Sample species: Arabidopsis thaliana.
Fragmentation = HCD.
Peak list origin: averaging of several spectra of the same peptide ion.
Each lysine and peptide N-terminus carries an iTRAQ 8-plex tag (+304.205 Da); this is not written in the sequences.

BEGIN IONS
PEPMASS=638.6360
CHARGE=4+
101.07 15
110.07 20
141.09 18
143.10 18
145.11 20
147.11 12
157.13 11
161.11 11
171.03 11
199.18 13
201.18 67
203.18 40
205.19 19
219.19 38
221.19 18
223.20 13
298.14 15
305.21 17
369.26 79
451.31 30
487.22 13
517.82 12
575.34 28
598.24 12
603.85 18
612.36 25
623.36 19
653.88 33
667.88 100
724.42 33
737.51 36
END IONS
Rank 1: KPAEDGQLIILAAGDK
Probability correct: 99%
Formula: C93[13C]21H195N28[15N]3O33; Calculated monoisotopic mass: 2550.5149 Da; Explained intensity: 51%; Protein: Glyoxylate/succinic semialdehyde reductase 1 (GLYR1, Q9LSV0); Organism: Arabidopsis thaliana; Order not shown by the fragments: P2-E4, I9-A13, G14-D15
Annotation: {"451.31": "y1", "623.36": "y3", "737.51": "b1", "369.26": "b1++", "517.82": "b4++", "575.34": "b5++", "603.85": "b6++", "667.88": "b7++", "724.42": "b8++", "298.14": "internal PAE", "598.24": "internal PAEDGQ", "101.07": "immonium Q", "305.21": "whole tag"}